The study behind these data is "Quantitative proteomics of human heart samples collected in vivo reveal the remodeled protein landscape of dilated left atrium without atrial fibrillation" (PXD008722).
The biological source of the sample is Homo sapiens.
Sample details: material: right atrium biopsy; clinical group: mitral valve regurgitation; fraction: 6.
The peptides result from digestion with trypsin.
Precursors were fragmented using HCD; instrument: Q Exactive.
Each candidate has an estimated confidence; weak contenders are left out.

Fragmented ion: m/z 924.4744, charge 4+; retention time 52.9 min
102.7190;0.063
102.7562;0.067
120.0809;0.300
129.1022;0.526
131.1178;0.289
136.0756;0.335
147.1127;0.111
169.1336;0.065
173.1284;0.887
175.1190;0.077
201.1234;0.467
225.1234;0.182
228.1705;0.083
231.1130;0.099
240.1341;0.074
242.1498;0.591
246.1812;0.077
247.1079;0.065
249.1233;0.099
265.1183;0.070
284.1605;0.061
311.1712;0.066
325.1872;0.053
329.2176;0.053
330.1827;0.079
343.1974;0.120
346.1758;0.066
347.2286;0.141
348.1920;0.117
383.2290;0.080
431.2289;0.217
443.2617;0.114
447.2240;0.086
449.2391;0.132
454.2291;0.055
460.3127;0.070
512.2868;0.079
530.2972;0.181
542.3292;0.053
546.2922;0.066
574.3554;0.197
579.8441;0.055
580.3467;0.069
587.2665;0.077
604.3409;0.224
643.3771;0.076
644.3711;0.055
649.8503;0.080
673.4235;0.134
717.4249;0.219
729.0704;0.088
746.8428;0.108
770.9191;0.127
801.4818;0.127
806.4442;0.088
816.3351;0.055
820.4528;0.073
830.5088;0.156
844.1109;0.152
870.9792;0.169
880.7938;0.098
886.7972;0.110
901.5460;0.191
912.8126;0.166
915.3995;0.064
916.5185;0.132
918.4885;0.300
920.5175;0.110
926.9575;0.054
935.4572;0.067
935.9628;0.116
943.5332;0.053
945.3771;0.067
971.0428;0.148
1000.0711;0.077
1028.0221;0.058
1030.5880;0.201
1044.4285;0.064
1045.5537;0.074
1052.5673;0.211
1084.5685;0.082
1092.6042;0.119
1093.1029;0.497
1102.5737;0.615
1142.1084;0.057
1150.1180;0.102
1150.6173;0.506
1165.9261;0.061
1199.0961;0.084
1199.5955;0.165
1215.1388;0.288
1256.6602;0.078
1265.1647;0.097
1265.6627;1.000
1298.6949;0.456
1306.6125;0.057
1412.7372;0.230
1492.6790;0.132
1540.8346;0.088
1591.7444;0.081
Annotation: a2+ = 173.1284 | y10+ = 1102.5737 | y1-H2O+ = 129.1022 | y20-H2O++ = 1093.1029 | b2+ = 201.1234 | y12+ = 1298.6949 | immonium Y = 136.0756 | immonium F = 120.0809 | y13+ = 1412.7372 | b4-H2O+ = 431.2289 | y19++ = 1052.5673 | y5+ = 574.3554 | b5-H2O+ = 530.2972 | y16++ = 870.9792 | b22++ iso1 = 1199.5955 | y18++ = 971.0428 | y3+ = 347.2286 | y6+ = 673.4235 | b4+ = 449.2391 | b14+ = 1492.6790 | y14++ = 770.9191 | y7+ = 801.4818 | b3+ = 348.1920 | internal TVKN = 443.2617 | y1+ = 147.1127 | y17++ = 920.5175 | b14++ = 746.8428 | internal FT = 249.1233 | internal FT-H2O = 231.1130 | y14+ = 1540.8346 | b22++ = 1199.0961 | y2-H2O+ = 228.1705 | y10-H2O+ = 1084.5685 | b15+ = 1591.7444 | y12++ = 649.8503 | b3-H2O+ = 330.1827 | y2+ = 246.1812 | y9+ = 1045.5537 | y15++ = 820.4528 | y4+ = 460.3127 | internal YT = 265.1183 | internal NPV = 311.1712 | internal YT-H2O = 247.1079 | b12+ = 1306.6125 | y3-H2O+ = 329.2176
Sequences that fit:
  SIFTVEGAEKEDEGVYTVTVKNPVGEDQVNLTVK: 99%
Molecular formula: C162H260N40O58 | Explained intensity: 52% | Bond coverage: 22 of 33 | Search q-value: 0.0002 | Species: Homo sapiens | Stretches of unproven order: S1-I2, V5-D12, E13-G14, P23-V24, E26-D27